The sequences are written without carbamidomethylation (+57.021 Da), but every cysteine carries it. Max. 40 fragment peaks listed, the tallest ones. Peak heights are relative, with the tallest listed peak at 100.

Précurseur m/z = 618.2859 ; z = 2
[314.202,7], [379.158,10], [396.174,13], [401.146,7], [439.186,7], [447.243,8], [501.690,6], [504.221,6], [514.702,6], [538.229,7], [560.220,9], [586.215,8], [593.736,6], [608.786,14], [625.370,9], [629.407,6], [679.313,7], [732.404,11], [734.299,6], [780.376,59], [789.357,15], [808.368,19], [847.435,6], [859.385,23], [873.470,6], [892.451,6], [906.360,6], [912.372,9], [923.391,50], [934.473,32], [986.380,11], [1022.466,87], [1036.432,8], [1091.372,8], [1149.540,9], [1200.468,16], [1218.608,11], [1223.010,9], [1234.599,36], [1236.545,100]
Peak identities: 808.37 is y7 | 923.39 is y8 +D | 1022.47 is y9 +V | 789.36 is b7 | 396.17 is y7-NH3++ | 859.39 is y8-CH4SO | 906.36 is y8-NH3
Best hit: NVVDDM(+15.99)VASNR
Confidence in the match: likely

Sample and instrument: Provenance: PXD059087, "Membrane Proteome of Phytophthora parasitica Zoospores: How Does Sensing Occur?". Species sampled: Phytophthora nicotianae. Experimental condition: material: zoospore flagella membrane fraction; time: zoospore stage; medium: V8 liquid medium, then 2% water agar for 7 days, zoospores released in water; extract: membrane-enriched (Mem-PER), SDS-PAGE gel band in-gel tryptic digest. Cleavage enzyme: trypsin. MS/MS acquired on timsTOF Pro.